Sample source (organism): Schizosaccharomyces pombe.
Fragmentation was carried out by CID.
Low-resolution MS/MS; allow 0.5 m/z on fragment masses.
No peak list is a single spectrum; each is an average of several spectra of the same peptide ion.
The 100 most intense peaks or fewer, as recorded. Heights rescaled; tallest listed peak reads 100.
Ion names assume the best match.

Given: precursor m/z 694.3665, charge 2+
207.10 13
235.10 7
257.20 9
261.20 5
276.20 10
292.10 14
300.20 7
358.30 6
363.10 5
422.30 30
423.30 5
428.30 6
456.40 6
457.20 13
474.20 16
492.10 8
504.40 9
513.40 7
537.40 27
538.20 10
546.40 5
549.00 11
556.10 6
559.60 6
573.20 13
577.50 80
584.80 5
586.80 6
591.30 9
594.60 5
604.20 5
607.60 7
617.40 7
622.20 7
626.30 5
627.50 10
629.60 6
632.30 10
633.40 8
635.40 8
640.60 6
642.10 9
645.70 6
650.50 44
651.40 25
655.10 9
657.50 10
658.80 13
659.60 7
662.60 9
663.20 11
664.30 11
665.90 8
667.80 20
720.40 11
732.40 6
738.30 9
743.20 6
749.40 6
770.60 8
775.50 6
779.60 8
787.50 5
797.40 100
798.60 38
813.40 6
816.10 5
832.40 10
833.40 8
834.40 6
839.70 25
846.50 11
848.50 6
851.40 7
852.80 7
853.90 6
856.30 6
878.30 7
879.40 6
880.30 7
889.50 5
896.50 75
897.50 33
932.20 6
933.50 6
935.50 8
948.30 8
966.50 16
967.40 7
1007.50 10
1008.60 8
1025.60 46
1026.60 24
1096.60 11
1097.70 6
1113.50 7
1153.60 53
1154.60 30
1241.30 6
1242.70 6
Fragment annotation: y3 (422.30), y4 (537.40), y5 (650.50), y6 (797.40), y7 (896.50), y8 (1025.60), y9 (1096.60), y9 2+ (549.00), y10 (1153.60), y10 2+ (577.50), b2 (235.10), b3 (292.10), b4 (363.10), b6 (591.30), b7 (738.30), b8 (851.40), b9 (966.50), b10 (1113.50), y2-H2O (257.20), y5-H2O (632.30), y8-H2O 2+ (504.40), b5-H2O (474.20), b6-H2O (573.20), b7-H2O (720.40), a2 (207.10), y3 iso1 (423.30), y6 iso1 (798.60), y7 iso1 (897.50), b9 iso1 (967.40), y8 iso1 (1026.60), y9 iso1 (1097.70), y10 iso1 (1154.60)
Hits:
1. SFGAEVFLDFKK (0.99)
Elemental formula: C67H98N14O18
Share of listed intensity explained: 59%
Protein match: Alcohol dehydrogenase (adh1, P00332)
Organism: Schizosaccharomyces pombe
Residues the ladder does not order: S1-F2